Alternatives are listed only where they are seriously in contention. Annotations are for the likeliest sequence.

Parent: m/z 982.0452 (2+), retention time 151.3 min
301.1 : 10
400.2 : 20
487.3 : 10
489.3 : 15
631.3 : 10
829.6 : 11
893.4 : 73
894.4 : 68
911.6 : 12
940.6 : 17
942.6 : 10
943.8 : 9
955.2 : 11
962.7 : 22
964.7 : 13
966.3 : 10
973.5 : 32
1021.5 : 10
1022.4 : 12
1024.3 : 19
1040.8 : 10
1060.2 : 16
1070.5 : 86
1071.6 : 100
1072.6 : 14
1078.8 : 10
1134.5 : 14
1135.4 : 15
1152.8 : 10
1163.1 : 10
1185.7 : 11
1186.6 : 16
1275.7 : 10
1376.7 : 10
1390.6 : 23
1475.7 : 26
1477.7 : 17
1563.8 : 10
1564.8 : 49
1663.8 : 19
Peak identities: y(5) at 489.3; y(8) +QLV at 829.6; y(9) +I at 942.6; y(11) +GA at 1070.5; y(12) +D at 1185.7; y(16) at 1563.8; b(1) +[+229.1629]-A at 301.1; b(2) +V at 400.2; b(3) +S at 487.3; b(5) +SG at 631.3; b(7) +FD at 893.4; b(9) +GA at 1021.5; b(10) +I at 1134.5
What it could be:
- [+229.1629]-AVSSGFDGAIQLVSLGGR (99%)
Calculated mass: 1962.0737 Da
Backbone bonds with an ion: 9 of 17
Termini: one end was not made by the enzyme
Order not shown by the fragments: S4-G5, G8-A9, Q11-V13, S14-R18

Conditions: Sample: Homo sapiens. The proteins underwent trypsin digestion. These are CID spectra acquired on Orbitrap Fusion. Expect fragment mass errors of up to 0.5 m/z.